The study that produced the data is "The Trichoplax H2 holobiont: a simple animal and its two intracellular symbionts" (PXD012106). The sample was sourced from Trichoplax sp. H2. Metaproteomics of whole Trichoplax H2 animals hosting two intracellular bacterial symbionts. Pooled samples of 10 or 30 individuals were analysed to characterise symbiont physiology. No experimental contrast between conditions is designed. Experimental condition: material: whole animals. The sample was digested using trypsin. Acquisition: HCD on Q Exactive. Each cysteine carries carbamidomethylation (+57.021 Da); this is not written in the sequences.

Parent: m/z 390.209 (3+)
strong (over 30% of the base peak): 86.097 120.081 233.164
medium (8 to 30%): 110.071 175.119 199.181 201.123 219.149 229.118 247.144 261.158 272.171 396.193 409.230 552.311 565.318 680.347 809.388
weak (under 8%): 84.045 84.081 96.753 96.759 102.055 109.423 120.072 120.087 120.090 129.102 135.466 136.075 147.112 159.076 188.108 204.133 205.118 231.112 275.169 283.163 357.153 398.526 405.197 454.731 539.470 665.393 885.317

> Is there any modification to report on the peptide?
None to report.

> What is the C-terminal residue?
That is arginine (R).

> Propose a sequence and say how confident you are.
LFVEDGVHPR (prob. 99%)

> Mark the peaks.
y1 175.119, y2 272.171, y3 409.230, y3²⁺ 205.118, y5 565.318, y5²⁺ 283.163, y6 680.347, y7 809.388, y7²⁺ 405.197, y8²⁺ 454.731, b2 261.158, y7-H2O²⁺ 396.193, a2 233.164, int VE-CO 201.123, int FV-CO 219.149, int VE 229.118, int FV 247.144, immonium E-H2O 84.045, immonium L/I 86.097, immonium E 102.055, immonium H 110.071, immonium F 120.081

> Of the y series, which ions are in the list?
y1, y2, y3, y5, y6, y7 and y8.

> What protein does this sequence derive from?
T-complex protein 1 subunit eta (TRIADDRAFT_51102, B3SBX6, Trichoplax adhaerens), residues 114 to 123.